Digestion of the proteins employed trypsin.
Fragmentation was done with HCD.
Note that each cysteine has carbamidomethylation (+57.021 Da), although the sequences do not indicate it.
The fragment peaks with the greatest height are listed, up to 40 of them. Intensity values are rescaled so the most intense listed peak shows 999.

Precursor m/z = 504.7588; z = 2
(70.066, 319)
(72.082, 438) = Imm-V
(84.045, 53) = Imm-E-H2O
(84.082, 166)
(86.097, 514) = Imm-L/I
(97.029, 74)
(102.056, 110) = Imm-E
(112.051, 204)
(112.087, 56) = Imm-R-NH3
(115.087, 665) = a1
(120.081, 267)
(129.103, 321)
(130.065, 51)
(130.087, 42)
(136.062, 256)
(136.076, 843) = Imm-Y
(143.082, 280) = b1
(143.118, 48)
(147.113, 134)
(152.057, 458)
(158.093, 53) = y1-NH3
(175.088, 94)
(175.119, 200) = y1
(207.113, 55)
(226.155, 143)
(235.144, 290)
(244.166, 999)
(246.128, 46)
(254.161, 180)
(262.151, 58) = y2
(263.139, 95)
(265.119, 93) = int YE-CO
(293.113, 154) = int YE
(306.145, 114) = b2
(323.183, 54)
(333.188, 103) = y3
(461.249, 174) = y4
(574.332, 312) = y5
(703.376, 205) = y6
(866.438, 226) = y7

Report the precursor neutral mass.
1007.503 Da, obtained as 2 × (m/z − 1.00728).

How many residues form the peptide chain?
It has 8 residues.

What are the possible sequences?
1. (+43.01)-VYELQASR, near certain, 99%

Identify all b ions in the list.
b1 and b2.

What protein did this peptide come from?
Eukaryotic translation initiation factor 3 subunit L (EIF3L, Q9Y262), residues 71 to 78.

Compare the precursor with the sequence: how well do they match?
Theoretical m/z 504.7591; mass error -0.6 ppm.